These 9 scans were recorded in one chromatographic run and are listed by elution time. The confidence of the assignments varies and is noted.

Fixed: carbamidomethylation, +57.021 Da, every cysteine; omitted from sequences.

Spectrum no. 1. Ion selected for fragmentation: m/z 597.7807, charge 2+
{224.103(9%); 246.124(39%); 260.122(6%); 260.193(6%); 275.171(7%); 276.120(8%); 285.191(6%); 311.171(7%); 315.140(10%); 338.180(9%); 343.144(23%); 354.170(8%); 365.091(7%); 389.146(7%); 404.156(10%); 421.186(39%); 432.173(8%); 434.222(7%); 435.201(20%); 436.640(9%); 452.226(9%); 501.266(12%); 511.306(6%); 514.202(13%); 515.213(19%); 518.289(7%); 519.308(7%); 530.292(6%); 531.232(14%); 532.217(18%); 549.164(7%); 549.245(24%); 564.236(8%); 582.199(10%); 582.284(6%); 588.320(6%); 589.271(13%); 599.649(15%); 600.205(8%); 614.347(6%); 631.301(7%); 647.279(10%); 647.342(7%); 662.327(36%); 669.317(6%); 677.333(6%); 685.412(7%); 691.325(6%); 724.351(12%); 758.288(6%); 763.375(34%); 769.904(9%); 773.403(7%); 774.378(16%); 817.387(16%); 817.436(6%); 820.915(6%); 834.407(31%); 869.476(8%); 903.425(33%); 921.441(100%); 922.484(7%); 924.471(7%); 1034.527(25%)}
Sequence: CISATLQCNK 99%
Precursor error: -5.4 ppm
Backbone bonds with an ion: 7 of 9
Observed mass: 1193.547 Da
Assignments:
y3 421.186
y4 549.245
y5 662.327
y6 763.375
y7 834.407
y8 921.441
y9 1034.527
b7 774.378
y3-NH3 404.156
y4-H2O 531.232
y4-NH3 532.217
y7-NH3 817.387
y8-H2O 903.425
b3-H2O 343.144
a2 246.124
p-NH3^2 589.271
int. SAT 260.122

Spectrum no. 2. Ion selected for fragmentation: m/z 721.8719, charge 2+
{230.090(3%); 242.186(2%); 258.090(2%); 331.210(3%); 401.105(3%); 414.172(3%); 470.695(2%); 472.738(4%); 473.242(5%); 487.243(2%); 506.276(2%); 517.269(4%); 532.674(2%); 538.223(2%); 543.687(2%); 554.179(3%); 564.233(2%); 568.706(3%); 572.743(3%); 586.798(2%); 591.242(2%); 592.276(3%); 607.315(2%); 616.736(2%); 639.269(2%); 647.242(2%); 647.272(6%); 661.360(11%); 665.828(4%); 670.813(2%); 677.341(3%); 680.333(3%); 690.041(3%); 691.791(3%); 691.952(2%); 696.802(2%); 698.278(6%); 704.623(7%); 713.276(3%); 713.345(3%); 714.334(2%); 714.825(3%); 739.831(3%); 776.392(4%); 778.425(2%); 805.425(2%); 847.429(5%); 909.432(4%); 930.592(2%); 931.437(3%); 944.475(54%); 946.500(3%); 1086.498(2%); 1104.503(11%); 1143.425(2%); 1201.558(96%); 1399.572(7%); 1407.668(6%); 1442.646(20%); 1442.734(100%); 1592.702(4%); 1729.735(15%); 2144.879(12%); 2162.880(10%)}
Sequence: LKPCPADGSVGSVR 90%
Precursor error: -3.8 ppm
Backbone bonds with an ion: 6 of 13
Observed mass: 1441.729 Da
Assignments:
y7 661.360
y8 776.392
y9 847.429
y10 944.475
y10^2 472.738
y11 1104.503
y12 1201.558
b2 242.186
y11-H2O 1086.498
y12-H2O^2 592.276
p 1442.734
y10^2 iso1 473.242

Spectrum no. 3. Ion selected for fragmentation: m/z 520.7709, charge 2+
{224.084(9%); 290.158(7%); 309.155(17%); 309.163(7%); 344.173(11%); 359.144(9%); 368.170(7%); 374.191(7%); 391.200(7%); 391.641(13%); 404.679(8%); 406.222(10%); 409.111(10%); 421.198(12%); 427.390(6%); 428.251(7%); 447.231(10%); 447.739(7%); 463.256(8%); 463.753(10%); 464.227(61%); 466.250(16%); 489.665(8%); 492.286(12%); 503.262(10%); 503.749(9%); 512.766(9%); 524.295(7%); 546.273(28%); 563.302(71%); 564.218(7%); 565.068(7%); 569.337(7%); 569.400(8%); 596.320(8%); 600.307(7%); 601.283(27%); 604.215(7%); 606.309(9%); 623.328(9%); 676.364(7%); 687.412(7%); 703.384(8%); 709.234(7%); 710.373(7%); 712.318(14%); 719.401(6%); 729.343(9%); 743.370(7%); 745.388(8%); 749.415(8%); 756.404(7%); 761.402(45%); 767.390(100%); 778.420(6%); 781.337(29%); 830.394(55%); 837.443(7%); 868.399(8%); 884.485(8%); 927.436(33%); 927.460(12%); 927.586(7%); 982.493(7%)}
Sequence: IPTQHWMK 90%
Precursor error: -0.1 ppm
Backbone bonds with an ion: 5 of 7
Observed mass: 1039.527 Da
Assignments:
y3 464.227
y4 601.283
y5 729.343
y6 830.394
y7 927.460
y5-NH3 712.318
b6-H2O 745.388
int. PTQHWM 781.337

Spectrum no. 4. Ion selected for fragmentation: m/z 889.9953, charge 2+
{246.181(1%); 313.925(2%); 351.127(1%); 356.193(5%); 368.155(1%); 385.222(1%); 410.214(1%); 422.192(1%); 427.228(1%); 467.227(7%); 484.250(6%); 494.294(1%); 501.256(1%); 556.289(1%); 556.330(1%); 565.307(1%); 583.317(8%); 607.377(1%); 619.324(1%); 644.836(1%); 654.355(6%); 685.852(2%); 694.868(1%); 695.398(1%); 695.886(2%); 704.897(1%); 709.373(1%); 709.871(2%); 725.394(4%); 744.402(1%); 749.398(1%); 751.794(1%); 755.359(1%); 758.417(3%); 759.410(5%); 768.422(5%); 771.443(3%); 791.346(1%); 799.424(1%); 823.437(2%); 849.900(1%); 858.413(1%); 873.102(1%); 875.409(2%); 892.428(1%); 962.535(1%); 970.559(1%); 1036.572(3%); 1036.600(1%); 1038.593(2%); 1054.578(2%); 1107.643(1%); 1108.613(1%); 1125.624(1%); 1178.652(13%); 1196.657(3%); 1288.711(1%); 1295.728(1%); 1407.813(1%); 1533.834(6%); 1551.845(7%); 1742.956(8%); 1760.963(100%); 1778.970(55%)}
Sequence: no peptide assigned
Observed mass: 1777.976 Da

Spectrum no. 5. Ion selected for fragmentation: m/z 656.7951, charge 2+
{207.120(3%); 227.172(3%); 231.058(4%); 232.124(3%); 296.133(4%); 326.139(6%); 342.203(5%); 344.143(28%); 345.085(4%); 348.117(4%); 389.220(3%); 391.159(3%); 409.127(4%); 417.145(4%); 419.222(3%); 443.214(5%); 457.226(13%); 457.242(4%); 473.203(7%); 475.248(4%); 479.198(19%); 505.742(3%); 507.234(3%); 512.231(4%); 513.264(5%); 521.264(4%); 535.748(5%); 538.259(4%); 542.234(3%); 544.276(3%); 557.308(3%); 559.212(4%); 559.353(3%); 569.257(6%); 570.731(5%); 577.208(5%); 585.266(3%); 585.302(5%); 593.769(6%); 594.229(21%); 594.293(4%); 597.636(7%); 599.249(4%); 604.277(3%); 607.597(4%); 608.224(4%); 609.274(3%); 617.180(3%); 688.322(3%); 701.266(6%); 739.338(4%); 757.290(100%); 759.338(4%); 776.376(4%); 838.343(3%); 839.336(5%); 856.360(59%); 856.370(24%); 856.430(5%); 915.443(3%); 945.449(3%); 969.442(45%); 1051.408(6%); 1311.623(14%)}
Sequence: DDILVYDSCGR 98%
Precursor error: -0.7 ppm
Backbone bonds with an ion: 6 of 10
Observed mass: 1311.576 Da
Assignments:
y4 479.198
y5 594.229
y6 757.290
y7 856.360
y8 969.442
b2 231.058
b3 344.143
b4 457.226
y5-NH3 577.208
y7-H2O 838.343
y7-NH3 839.336
b3-H2O 326.139
int. DIL 342.203

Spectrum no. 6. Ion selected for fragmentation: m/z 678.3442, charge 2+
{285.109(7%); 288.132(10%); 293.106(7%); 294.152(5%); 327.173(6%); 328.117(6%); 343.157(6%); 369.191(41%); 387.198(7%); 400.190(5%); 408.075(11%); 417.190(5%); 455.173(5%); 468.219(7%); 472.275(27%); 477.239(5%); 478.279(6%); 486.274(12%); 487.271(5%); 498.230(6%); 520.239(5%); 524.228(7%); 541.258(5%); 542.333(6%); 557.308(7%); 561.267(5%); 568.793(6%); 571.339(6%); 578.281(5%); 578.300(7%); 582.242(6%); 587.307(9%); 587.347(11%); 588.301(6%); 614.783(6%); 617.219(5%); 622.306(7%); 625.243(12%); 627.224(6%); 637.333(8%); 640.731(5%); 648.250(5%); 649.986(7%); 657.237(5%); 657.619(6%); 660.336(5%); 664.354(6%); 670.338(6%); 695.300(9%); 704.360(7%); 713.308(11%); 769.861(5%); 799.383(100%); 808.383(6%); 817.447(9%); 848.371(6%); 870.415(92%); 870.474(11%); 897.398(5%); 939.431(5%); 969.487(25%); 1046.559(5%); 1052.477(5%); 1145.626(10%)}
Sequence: VTWVAPDDPVEK 95%
Precursor error: -2.2 ppm
Backbone bonds with an ion: 6 of 11
Observed mass: 1354.674 Da
Assignments:
y4 472.275
y5 587.307
y7 799.383
y7^2 400.190
y8 870.415
y9 969.487
y10^2 578.281
b3 387.198
b4 486.274
b5 557.308
y6-NH3^2 343.157
b3-H2O 369.191
int. TW 288.132

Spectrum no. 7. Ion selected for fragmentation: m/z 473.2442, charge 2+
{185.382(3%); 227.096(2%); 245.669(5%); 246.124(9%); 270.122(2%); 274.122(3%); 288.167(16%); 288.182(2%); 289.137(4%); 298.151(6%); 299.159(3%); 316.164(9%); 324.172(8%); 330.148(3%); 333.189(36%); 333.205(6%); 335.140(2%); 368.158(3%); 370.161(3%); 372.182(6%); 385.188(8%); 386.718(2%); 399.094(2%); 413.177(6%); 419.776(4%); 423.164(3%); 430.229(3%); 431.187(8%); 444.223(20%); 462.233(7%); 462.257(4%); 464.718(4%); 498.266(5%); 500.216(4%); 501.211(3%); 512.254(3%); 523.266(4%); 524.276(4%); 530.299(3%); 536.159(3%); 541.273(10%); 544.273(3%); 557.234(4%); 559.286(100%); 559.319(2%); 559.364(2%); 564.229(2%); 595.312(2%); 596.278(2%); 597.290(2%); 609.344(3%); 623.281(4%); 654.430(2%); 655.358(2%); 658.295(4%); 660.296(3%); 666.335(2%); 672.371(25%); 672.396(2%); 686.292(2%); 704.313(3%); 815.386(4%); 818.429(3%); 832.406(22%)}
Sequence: ICLPEWK 90%
Precursor error: -5.4 ppm
Backbone bonds with an ion: 5 of 6
Observed mass: 944.474 Da
Assignments:
y2 333.189
y3 462.233
y4 559.286
y5 672.371
y6 832.406
b2 274.122
y2-NH3 316.164
y3-H2O 444.223
y4-H2O 541.273
a2 246.124
int. CLPE 500.216

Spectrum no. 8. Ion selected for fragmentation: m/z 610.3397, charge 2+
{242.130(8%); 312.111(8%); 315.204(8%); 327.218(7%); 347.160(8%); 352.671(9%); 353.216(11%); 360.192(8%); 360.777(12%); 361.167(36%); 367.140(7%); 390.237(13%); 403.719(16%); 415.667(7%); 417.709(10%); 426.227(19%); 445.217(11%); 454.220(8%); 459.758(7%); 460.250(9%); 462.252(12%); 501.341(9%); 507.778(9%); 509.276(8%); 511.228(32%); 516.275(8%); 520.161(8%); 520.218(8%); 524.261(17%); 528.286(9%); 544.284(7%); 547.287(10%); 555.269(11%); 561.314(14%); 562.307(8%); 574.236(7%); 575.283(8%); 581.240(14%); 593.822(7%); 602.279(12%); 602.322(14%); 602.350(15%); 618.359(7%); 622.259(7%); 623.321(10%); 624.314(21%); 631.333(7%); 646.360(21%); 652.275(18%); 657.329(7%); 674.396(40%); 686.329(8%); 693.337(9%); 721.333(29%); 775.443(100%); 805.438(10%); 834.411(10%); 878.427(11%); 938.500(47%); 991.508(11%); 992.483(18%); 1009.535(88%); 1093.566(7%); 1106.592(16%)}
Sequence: LPAYTLVWTR 80% / LPAYTIVWTR 10%
Observed mass: 1218.665 Da
Assignments, taking the likeliest candidate:
y3 462.252
y4 561.314
y5 674.396
y6 775.443
y7 938.500
y8 1009.535
y9 1106.592
y3-NH3 445.217
y4-NH3 544.284
b5-H2O 528.286

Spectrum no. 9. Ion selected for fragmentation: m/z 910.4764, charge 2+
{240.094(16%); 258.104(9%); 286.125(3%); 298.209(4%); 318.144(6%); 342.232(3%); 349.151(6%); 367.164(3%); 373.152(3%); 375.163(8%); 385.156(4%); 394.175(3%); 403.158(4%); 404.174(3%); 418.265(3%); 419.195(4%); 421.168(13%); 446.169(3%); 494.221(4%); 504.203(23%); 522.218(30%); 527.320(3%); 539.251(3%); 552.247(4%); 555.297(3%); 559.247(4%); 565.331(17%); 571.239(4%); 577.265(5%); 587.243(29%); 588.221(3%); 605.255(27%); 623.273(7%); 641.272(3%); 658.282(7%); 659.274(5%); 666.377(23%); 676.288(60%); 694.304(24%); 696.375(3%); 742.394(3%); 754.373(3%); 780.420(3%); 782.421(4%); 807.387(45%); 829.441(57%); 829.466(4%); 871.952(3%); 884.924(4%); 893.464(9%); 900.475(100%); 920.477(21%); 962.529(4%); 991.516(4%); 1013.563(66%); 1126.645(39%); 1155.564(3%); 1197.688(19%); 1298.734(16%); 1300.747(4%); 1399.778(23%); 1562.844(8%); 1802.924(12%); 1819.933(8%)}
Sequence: no peptide assigned
Observed mass: 1818.938 Da

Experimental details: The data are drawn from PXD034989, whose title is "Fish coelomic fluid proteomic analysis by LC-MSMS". The study characterises the proteome of rainbow trout coelomic fluid and looks for proteins that explain why salmonid eggs stay viable after ovulation. Coelomic fluid from three salmonid species was compared with ovarian fluid from non-salmonid fishes. Rainbow trout coelomic fluid was also fractionated by gel filtration and anion exchange, and the fractions that preserved egg viability were analysed. Digestion was done with trypsin. Acquired on timsTOF Pro.